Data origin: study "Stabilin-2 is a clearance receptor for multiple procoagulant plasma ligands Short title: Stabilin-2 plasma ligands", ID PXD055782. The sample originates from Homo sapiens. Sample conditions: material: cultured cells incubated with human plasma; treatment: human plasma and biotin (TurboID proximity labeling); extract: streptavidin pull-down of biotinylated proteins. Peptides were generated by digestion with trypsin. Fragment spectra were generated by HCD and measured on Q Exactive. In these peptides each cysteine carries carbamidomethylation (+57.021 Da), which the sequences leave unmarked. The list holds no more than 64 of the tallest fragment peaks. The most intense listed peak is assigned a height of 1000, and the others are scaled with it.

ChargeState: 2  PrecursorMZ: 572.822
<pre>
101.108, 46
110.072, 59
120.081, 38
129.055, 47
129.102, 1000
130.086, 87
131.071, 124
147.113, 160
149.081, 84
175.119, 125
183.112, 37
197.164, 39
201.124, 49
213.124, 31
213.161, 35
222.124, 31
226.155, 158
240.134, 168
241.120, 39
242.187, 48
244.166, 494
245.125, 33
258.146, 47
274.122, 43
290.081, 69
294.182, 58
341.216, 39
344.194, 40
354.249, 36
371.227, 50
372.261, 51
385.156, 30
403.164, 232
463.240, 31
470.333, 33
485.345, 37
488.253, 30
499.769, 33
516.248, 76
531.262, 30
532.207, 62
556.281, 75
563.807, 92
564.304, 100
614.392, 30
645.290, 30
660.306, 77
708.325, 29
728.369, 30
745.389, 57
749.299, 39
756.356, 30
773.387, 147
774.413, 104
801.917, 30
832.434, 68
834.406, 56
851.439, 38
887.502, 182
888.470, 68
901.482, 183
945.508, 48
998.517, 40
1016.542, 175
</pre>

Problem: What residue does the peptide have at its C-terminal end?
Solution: Lysine (K)

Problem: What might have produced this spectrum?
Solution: KELCELKPK (prob. 99%)

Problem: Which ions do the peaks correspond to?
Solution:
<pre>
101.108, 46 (a1)
110.072, 59 (?)
120.081, 38 (?)
129.055, 47 (?)
129.102, 1000 (y1-H2O)
130.086, 87 (y1-NH3)
131.071, 124 (?)
147.113, 160 (y1)
149.081, 84 (?)
175.119, 125 (?)
183.112, 37 (?)
197.164, 39 (?)
201.124, 49 (?)
213.124, 31 (?)
213.161, 35 (?)
222.124, 31 (?)
226.155, 158 (y2-H2O)
240.134, 168 (b2-H2O)
241.120, 39 (b2-NH3)
242.187, 48 (internal-LK)
244.166, 494 (y2)
245.125, 33 (?)
258.146, 47 (b2)
274.122, 43 (internal-LC)
290.081, 69 (internal-CE)
294.182, 58 (?)
341.216, 39 (?)
344.194, 40 (?)
354.249, 36 (y3-H2O)
371.227, 50 (b3)
372.261, 51 (y3)
385.156, 30 (internal-ELC-H2O)
403.164, 232 (internal-ELC)
463.240, 31 (?)
470.333, 33 (?)
485.345, 37 (y4)
488.253, 30 (?)
499.769, 33 (b8^2+)
516.248, 76 (internal-LCEL)
531.262, 30 (b4)
532.207, 62 (internal-ELCE)
556.281, 75 (?)
563.807, 92 (?)
564.304, 100 (precursor-NH3^2+)
614.392, 30 (y5)
645.290, 30 (?)
660.306, 77 (b5)
708.325, 29 (?)
728.369, 30 (?)
745.389, 57 (a6)
749.299, 39 (?)
756.356, 30 (b6-NH3)
773.387, 147 (b6)
774.413, 104 (y6)
801.917, 30 (?)
832.434, 68 (?)
834.406, 56 (?)
851.439, 38 (?)
887.502, 182 (y7)
888.470, 68 (?)
901.482, 183 (b7)
945.508, 48 (?)
998.517, 40 (b8)
1016.542, 175 (y8)
</pre>

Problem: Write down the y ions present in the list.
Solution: y1, y2, y3, y4, y5, y6, y7 and y8.